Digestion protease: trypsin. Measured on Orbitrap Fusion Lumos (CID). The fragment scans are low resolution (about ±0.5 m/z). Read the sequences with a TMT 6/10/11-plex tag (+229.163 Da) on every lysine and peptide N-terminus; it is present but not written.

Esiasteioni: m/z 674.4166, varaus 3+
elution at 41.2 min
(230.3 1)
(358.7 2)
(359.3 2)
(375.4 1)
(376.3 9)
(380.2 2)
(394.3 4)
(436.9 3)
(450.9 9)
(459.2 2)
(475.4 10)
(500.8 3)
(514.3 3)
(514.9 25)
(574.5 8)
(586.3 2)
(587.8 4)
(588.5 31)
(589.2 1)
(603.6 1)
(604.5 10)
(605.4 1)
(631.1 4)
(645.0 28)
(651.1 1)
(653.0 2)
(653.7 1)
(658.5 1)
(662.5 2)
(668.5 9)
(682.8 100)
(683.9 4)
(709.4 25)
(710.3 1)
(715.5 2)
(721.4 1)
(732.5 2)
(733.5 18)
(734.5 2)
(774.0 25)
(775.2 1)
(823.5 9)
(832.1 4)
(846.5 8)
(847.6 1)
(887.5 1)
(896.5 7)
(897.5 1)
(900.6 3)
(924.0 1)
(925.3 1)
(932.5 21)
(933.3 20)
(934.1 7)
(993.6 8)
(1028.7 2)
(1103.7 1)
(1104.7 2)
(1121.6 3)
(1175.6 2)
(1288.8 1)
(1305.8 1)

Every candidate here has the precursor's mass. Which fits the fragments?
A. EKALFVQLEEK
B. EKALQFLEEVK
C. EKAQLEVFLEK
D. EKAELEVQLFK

B
b and y ions matched to peaks: 11 for A, 24 for B, 11 for C and 10 for D.

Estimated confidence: 0.99
Annotated peaks:
mz,ion
376.3,y(1)
394.3,b(3)^2
450.9,b(4)^2
475.4,y(2)
514.9,b(5)^2
588.5,b(6)^2
604.5,y(3)
605.4,y(3) iso1
668.5,prec-18^3
709.4,b(8)^2
715.5,y(4)-18
733.5,y(4)
734.5,y(4) iso1
774.0,b(9)^2
832.1,y(10)^2
846.5,y(5)
847.6,y(5) iso1
900.6,b(4)
993.6,y(6)
1028.7,b(5)
1121.6,y(7)
1288.8,b(7)
1305.8,y(9)